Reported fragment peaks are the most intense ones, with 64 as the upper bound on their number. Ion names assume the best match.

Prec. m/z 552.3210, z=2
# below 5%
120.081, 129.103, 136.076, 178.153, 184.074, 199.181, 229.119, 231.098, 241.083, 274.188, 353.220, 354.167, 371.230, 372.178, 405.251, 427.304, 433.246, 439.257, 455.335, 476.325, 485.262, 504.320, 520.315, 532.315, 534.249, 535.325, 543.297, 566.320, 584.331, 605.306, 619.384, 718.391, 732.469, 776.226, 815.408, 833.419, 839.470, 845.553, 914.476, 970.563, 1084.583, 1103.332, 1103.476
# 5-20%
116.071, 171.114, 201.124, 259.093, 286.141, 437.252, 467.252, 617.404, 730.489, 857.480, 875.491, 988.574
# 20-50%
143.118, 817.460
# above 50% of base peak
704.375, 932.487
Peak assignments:
* 116.071 = y1
* 520.315 = y4
* 619.384 = y5
* 732.469 = y6
* 845.553 = y7
* 259.093 = b2
* 372.178 = b3
* 485.262 = b4
* 584.331 = b5
* 875.491 = b7
* 988.574 = b8
* 241.083 = b2-H2O
* 354.167 = b3-H2O
* 467.252 = b4-H2O
* 566.320 = b5-H2O
* 857.480 = b7-H2O
* 970.563 = b8-H2O
* 231.098 = a2
* 136.076 = Imm-Y
Rank 1: EELIVKYLP (secure, 99%)
PTMs: none; Mass error: +0.0 ppm; Bond coverage: 6 of 8; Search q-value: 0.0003; Protein match: LON peptidase N-terminal domain and RING finger protein 1 (LONRF1, Q17RB8); Location: 536-544; Measured neutral mass: 1102.627 Da

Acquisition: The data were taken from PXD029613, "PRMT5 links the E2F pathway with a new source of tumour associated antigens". This one is from Homo sapiens. Experimental condition: strain: HCT116; material: colon cancer cells. No protease digestion was performed before the peptides were measured. Source instrument: Orbitrap Fusion Lumos.